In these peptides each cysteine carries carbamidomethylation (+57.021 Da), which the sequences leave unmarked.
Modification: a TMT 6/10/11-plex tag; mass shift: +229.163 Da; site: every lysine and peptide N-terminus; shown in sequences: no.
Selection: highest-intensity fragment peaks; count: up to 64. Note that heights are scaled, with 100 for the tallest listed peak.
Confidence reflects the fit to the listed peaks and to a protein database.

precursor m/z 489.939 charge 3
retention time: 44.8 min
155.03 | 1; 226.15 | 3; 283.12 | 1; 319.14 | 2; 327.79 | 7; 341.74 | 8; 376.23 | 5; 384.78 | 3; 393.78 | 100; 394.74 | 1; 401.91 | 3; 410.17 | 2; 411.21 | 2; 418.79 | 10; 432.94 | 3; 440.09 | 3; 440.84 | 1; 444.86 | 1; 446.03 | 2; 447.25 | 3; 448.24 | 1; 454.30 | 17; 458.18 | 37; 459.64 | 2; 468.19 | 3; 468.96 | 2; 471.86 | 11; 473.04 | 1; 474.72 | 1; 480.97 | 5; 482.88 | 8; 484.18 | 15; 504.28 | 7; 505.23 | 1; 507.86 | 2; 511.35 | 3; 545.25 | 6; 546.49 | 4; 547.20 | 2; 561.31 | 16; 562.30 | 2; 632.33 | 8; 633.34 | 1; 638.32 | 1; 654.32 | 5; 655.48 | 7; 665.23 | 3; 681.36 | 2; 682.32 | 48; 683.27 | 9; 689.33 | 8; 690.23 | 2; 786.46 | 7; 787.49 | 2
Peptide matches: {"SNNHPGAGGAK": 0.99}
Modified residues: only the fixed ones; Calculated mass: 1466.7996 Da; Intensity explained: 72%; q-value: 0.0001; Precursor neutral mass: 1466.795 Da
What each peak is:
m/z 341.74: b(4)(2+)
m/z 376.23: y(1)
m/z 393.78: y(7)(2+)
m/z 418.79: b(6)(2+)
m/z 447.25: y(2)
m/z 448.24: y(2)+i
m/z 454.30: b(7)(2+)
m/z 482.88: b(8)(2+)
m/z 484.18: prec-18(3+)
m/z 504.28: y(3)
m/z 505.23: y(3)+i
m/z 511.35: b(9)(2+)
m/z 545.25: b(3)
m/z 561.31: y(4)
m/z 562.30: y(4)+i
m/z 632.33: y(5)
m/z 633.34: y(5)+i
m/z 654.32: a(4)
m/z 665.23: b(4)-17
m/z 682.32: b(4)
m/z 683.27: b(4)+i
m/z 689.33: y(6)
m/z 690.23: y(6)+i
m/z 786.46: y(7)
m/z 787.49: y(7)+i

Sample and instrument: The analysed material came from Rattus norvegicus. Sample conditions: strain: Han Wistar (RjHan:WI); time: 12 weeks on diet; diet: CDAA and CSAA animals mixed in one TMT plex. Digestion enzyme: trypsin. Data were collected with CID fragmentation on Orbitrap Fusion Lumos. Fragment tolerance: 0.5 m/z.